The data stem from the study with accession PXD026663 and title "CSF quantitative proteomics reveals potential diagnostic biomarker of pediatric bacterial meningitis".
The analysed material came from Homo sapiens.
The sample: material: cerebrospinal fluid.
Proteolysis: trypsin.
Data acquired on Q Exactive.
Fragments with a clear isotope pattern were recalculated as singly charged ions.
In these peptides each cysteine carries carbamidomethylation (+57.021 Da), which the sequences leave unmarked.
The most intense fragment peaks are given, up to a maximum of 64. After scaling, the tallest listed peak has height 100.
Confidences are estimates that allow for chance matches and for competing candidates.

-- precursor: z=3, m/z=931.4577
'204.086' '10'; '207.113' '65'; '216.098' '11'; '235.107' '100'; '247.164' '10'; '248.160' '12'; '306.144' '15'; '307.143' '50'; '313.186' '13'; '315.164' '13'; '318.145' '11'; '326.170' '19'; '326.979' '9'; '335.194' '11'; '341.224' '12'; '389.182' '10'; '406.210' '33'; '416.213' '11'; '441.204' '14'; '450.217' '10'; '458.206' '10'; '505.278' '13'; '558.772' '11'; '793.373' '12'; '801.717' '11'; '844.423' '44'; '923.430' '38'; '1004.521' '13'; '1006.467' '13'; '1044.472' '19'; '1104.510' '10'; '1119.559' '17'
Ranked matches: {"YAATSQVLLPSKDVM(ox)QGTDEHVVCK": "probable, 90%"}
Calculated monoisotopic mass: 2791.3521 Da | Mass error: -0.3 ppm | Bond coverage: 7 of 24 | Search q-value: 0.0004 | Protein: Immunoglobulin heavy constant mu (IGHM, P01871) | Protein positions: 65-89 | Protein's organism: Homo sapiens | Precursor neutral mass: 2791.351 Da
Fragment ions:
'204.086' '10' ?; '207.113' '65' a2; '216.098' '11' int SQ; '235.107' '100' b2; '247.164' '10' ?; '248.160' '12' ?; '306.144' '15' b3; '307.143' '50' y2; '313.186' '13' int PSK; '315.164' '13' int SQV; '318.145' '11' ?; '326.170' '19' ?; '326.979' '9' ?; '335.194' '11' ?; '341.224' '12' ?; '389.182' '10' b4-H2O; '406.210' '33' y3; '416.213' '11' int TSQV; '441.204' '14' ?; '450.217' '10' ?; '458.206' '10' ?; '505.278' '13' y4; '558.772' '11' ?; '793.373' '12' ?; '801.717' '11' ?; '844.423' '44' ?; '923.430' '38' y16^2; '1004.521' '13' ?; '1006.467' '13' ?; '1044.472' '19' y9; '1104.510' '10' ?; '1119.559' '17' ?